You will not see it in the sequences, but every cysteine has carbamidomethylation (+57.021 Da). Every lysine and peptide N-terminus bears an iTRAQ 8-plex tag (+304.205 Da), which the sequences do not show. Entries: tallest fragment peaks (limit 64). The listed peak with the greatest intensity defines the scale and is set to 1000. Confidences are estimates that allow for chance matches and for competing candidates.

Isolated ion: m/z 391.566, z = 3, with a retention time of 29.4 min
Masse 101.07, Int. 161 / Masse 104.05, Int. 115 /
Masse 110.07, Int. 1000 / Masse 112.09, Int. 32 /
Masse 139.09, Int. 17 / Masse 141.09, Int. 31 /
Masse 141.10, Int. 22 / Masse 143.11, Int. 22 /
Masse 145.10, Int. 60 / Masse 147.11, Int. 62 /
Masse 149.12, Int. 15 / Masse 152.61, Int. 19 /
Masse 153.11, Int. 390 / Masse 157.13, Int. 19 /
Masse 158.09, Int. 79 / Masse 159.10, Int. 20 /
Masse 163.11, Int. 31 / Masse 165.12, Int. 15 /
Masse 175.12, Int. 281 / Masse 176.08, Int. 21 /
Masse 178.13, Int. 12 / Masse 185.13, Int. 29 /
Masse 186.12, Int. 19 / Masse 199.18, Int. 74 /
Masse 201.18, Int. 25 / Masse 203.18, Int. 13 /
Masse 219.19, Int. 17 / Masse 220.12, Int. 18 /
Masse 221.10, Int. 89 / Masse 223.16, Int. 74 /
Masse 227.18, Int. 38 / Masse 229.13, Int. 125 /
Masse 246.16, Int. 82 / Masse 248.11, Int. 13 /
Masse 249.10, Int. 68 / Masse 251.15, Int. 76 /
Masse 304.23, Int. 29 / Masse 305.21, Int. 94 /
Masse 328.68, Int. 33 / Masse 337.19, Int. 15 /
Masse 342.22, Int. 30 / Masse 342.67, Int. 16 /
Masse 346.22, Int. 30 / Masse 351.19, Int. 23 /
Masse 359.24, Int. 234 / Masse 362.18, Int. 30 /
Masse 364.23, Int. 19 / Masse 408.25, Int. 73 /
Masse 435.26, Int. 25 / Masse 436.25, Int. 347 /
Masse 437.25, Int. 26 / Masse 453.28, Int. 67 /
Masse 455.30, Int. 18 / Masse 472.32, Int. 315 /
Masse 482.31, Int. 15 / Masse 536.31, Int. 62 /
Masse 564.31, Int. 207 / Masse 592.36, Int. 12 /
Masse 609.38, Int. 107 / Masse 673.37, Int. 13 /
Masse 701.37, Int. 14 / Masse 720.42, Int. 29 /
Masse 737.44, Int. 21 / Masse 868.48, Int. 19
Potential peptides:
- MQHLIAR (near certain, 99%)
Formula: C44[13C]7H89N16[15N]O12S; Calculated mass: 1171.6803 Da; Matched intensity: 73%; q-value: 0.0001; From protein: Pyruvate kinase (PKM, A0A452ET82); Measured neutral mass: 1171.676 Da
Fragment ions: imm(H) at 110.07, b1+ at 436.25, y4+ at 472.32, y1+ at 175.12, y3+ at 359.24, b2+ at 564.31, imm(Q) at 101.07, y2-NH3+ at 229.13, imm(M) at 104.05, y5+ at 609.38, y2+ at 246.16, y1-NH3+ at 158.09, int. HL at 251.15, int. LI-CO at 199.18, int. HL-CO at 223.16, a1+ at 408.25, a2+ at 536.31, int. LI at 227.18, imm(R-NH3) at 112.09, y3-NH3+ at 342.22, y6-NH3+ at 720.42, int. IA at 185.13, b3++ at 351.19, y6+ at 737.44, int. HLI at 364.23, int. IA-CO at 157.13, y4-NH3+ at 455.30, b3-NH3++ at 342.67, b3+ at 701.37, a3+ at 673.37, y5-NH3+ at 592.36

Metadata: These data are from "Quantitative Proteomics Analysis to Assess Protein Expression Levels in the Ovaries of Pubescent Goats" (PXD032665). This sample is of Capra hircus origin. Conditions of this sample: strain: Anhui white goat; material: ovary; itraq mix: prepubertal and pubertal ovaries. Cleavage enzyme: trypsin. The instrument was Q Exactive HF.